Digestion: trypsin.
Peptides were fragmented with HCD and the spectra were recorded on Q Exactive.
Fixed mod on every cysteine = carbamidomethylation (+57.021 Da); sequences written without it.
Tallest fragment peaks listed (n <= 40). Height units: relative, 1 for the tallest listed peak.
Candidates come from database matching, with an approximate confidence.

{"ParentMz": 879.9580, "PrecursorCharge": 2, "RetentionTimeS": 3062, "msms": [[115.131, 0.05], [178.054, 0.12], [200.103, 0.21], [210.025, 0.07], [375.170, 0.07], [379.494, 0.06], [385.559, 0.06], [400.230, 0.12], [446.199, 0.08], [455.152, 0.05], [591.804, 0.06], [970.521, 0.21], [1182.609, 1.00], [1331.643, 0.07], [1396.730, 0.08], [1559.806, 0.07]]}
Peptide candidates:
#1 AQYTLPDGTGLEIGPAR (confidence 90%)
Elemental formula: C77H123N21O26; Theoretical neutral mass: 1757.8948 Da; Bonds covered: 5 of 16; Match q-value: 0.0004; Measured neutral mass: 1757.901 Da; Residues the ladder does not order: A1-Q2, T4-L5, P6-D7, G8-I13, G14-R17
Marked peaks:
y4 400.230
y10 970.521
y12 1182.609
y12++ 591.804
y14 1396.730
y15 1559.806
b2 200.103
b4-H2O 446.199